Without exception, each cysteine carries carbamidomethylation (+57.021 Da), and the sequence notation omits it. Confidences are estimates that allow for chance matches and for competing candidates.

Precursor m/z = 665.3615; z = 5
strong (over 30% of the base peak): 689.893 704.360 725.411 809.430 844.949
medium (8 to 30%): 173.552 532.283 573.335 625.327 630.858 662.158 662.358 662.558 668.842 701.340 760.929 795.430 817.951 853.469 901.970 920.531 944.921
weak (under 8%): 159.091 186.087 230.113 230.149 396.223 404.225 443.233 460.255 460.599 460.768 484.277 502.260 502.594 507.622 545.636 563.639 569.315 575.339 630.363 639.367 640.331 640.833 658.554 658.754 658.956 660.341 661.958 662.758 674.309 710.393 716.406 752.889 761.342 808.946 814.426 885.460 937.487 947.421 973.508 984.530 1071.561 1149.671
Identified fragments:
  186.087 AN internal
  230.113 TQ internal
  230.149 TK internal
  396.223 PIAN internal
  443.233 b8^2
  460.255 y5
  460.768 y9^2
  502.260 b15^3
  502.594 b15^3 isotope
  507.622 y15^3
  545.636 y16^3
  563.639 b17^3
  569.315 y17^3
  573.335 y6
  575.339 y11^2
  625.327 b19^3
  630.363 y12-18^2
  630.858 y12-17^2
  639.367 y12^2
  640.331 b12^2
  640.833 b12^2 isotope
  661.958 p-17^5
  662.158 p-17^5 isotope
  662.358 p-17^5 2nd isotope
  662.558 p-17^5 3rd isotope
  668.842 b13^2
  689.893 y13^2
  701.340 b6
  704.360 b14^2
  710.393 y7
  716.406 y14-18^2
  725.411 y14^2
  752.889 b15^2
  760.929 y15^2
  808.946 y16-18^2
  809.430 b16^2
  814.426 b7
  817.951 y16^2
  844.949 b17^2
  853.469 y17^2
  885.460 b8
  901.970 b18^2
  920.531 y9
  937.487 b19^2
  984.530 b9
  1071.561 b10
  1149.671 y11
Call: CREALAIAVSHAGAPIANAATQTKPLHIGNAAK 99%
Modified residues: only the fixed ones
Share of listed intensity explained: 86%
Cleavages seen: 20 of 32
Protein: Cis-aconitate decarboxylase (Acod1, P54987)
Location: 184-216
Taxon: Mus musculus
Neutral mass: 3321.771 Da

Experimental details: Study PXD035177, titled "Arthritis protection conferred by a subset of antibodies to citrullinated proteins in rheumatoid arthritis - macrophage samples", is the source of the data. Organism(s): Mus musculus. Sample conditions: material: macrophage protein extract; treatment: LPS stimulation overnight; dose: 500 ng/ml LPS; extract: immunoprecipitation with biotinylated monoclonal antibody. The proteins underwent trypsin digestion. The mass spectrometer used was Orbitrap Fusion Lumos, with HCD as the fragmentation method.